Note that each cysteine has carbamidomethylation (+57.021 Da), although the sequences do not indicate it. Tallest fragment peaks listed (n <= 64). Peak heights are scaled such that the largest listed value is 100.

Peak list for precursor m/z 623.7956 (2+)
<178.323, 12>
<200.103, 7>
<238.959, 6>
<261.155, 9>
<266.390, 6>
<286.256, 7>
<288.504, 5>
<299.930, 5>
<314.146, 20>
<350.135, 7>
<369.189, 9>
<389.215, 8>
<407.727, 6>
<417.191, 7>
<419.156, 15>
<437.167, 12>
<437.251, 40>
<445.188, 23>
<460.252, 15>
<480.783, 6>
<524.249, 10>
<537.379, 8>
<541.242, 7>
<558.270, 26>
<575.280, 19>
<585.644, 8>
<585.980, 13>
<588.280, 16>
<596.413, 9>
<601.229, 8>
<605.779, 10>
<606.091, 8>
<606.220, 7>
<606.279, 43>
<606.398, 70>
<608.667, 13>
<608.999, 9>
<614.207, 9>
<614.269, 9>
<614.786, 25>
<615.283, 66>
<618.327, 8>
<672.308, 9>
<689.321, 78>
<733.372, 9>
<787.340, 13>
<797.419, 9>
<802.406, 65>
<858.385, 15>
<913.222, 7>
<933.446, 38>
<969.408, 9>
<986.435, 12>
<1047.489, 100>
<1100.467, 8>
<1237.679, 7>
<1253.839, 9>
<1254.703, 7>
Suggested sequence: AQNMINDAQNK [almost certain, 99%]
Modifications: none
Molecular formula: C49H83N17O19S
Calculated mass: 1245.5772 Da
Measured neutral mass: 1245.577 Da
Identified fragments:
<178.323, 12> [?]
<200.103, 7> [b2]
<238.959, 6> [?]
<261.155, 9> [y2]
<266.390, 6> [?]
<286.256, 7> [?]
<288.504, 5> [?]
<299.930, 5> [?]
<314.146, 20> [b3]
<350.135, 7> [?]
<369.189, 9> [?]
<389.215, 8> [y3]
<407.727, 6> [?]
<417.191, 7> [a4]
<419.156, 15> [?]
<437.167, 12> [?]
<437.251, 40> [?]
<445.188, 23> [b4]
<460.252, 15> [y4]
<480.783, 6> [?]
<524.249, 10> [y9^2]
<537.379, 8> [?]
<541.242, 7> [b5-NH3]
<558.270, 26> [b5]
<575.280, 19> [y5]
<585.644, 8> [?]
<585.980, 13> [?]
<588.280, 16> [y10^2]
<596.413, 9> [?]
<601.229, 8> [?]
<605.779, 10> [?]
<606.091, 8> [?]
<606.220, 7> [?]
<606.279, 43> [?]
<606.398, 70> [?]
<608.667, 13> [?]
<608.999, 9> [?]
<614.207, 9> [?]
<614.269, 9> [?]
<614.786, 25> [precursor-H2O^2]
<615.283, 66> [precursor-NH3^2]
<618.327, 8> [?]
<672.308, 9> [b6]
<689.321, 78> [y6]
<733.372, 9> [?]
<787.340, 13> [b7]
<797.419, 9> [?]
<802.406, 65> [y7]
<858.385, 15> [b8]
<913.222, 7> [?]
<933.446, 38> [y8]
<969.408, 9> [b9-NH3]
<986.435, 12> [b9]
<1047.489, 100> [y9]
<1100.467, 8> [?]
<1237.679, 7> [?]
<1253.839, 9> [?]
<1254.703, 7> [?]

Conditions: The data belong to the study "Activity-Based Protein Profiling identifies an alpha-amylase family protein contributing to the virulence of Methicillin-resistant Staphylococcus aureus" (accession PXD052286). The sample was obtained from Staphylococcus aureus. Conditions of this sample: strain: USA300 JE2; material: cells; medium: tryptic soy agar with 100 mM MgCl2; time: 24 h growth; extract: streptavidin enrichment of probe-labelled proteins. Cleaved with trypsin. MS/MS on LTQ Orbitrap, fragmentation by CID.